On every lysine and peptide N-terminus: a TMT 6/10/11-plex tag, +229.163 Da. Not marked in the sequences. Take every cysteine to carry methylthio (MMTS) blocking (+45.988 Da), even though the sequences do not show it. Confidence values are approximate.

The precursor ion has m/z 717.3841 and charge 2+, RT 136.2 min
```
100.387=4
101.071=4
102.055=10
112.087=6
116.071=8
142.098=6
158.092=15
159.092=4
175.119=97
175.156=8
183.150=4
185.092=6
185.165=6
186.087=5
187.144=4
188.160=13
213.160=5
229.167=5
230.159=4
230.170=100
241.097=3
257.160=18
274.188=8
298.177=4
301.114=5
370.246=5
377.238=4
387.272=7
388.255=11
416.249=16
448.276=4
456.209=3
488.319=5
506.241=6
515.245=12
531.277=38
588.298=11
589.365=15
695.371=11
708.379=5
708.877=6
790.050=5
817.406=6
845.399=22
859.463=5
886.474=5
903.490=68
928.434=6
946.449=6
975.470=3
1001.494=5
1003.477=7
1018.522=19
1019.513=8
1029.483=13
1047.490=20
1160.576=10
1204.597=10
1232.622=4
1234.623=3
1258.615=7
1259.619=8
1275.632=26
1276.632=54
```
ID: WDGQETTLVR (prob. 99%)
Mods: only the fixed ones
Formula: C60[13C]4H101N16[15N]O20
Theoretical neutral mass: 1432.7513 Da
Bonds covered: 8 of 9
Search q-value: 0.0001
Observed mass: 1432.754 Da
Annotated peaks:
101.071 → imm(Q)
102.055 → imm(E)
112.087 → imm(R-17)
158.092 → y1-17
159.092 → imm(W)
175.119 → y1
185.165 → internal-LV-28
186.087 → internal-GQ
213.160 → internal-LV
230.170 → whole tag
257.160 → y2-17
274.188 → y2
301.114 → internal-DGQ
370.246 → y3-17
387.272 → y3
388.255 → a1
416.249 → b1
488.319 → y4
531.277 → b2
588.298 → b3
589.365 → y5
708.379 → p-18^2+
708.877 → p-18^2+ M+1
817.406 → a5
845.399 → b5
903.490 → y8
928.434 → b6-18
946.449 → b6
1001.494 → y9-17
1018.522 → y9
1029.483 → b7-18
1047.490 → b7
1160.576 → b8

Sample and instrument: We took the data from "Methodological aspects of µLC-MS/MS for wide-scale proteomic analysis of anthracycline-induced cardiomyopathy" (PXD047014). The biological material was derived from Oryctolagus cuniculus. Experimental condition: strain: New Zealand White; material: left ventricular myocardium; tmt channels: daunorubicin-treated and saline control, 3 animals each. Proteins were cut into peptides with trypsin. Peptides were fragmented with HCD and the spectra were recorded on Q Exactive.